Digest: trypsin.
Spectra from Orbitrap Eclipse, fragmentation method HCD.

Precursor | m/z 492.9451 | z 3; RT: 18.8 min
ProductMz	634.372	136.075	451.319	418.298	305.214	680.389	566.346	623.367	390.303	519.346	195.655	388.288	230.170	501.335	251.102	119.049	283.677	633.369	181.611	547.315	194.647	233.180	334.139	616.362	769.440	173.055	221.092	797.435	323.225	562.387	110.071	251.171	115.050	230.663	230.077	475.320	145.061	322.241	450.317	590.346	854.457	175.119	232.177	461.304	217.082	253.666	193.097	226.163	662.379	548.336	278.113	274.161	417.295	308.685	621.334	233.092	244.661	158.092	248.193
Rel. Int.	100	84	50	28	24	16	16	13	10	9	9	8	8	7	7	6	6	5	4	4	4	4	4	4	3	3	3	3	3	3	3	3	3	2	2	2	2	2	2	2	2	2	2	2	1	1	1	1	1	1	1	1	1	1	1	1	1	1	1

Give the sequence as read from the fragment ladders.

In neutral form, the 3+ precursor at m/z 492.9451 has a mass of 1475.813 Da.

y series, C-terminal residue first, counted from water plus a proton (19.018):
y1 451.319: +432.301 = K(+304.21)
y2 566.346: +115.027 = D
y3 623.367: +57.021 = G
y4 680.389: +57.022 = G
Going from the last y ion to the whole peptide (MH+): 796.43 = residues not identified by this step

b ions read from the N-terminal end; the starting point is a proton (1.007):
b1 418.298: +417.291 = L/I with the terminal +304.21
b2 519.346: +101.048 = T
b3 634.372: +115.026 = D
b4 797.435: +163.063 = Y
b5 854.457: +57.022 = G
How far from the last b ion to MH+ minus water? 604.35 = residues not identified by this step

Match = (tmtpro)-ITDYGGDK(tmtpro), mass (calc.) = 1475.812 Da. The steps do not tell L from I, so the letters chosen there are not shown by the ladders.

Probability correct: 99%
Marked peaks: 634.37: b3, 136.08: Imm-Y, 451.32: y1, 418.30: b1, 305.21: intact tag, 680.39: y4, 566.35: y2, 623.37: y3, 390.30: a1, 519.35: b2, 501.34: b2-H2O, 283.68: y2++, 616.36: b3-H2O, 769.44: a4, 173.06: internal-GD, 221.09: internal-YG, 797.44: b4, 115.05: internal-GG, 230.08: internal-GGD, 145.06: internal-GD-CO, 854.46: b5, 217.08: internal-TD, 193.10: internal-YG-CO, 226.16: y1++, 662.38: y4-H2O, 548.34: y2-H2O, 278.11: internal-YGG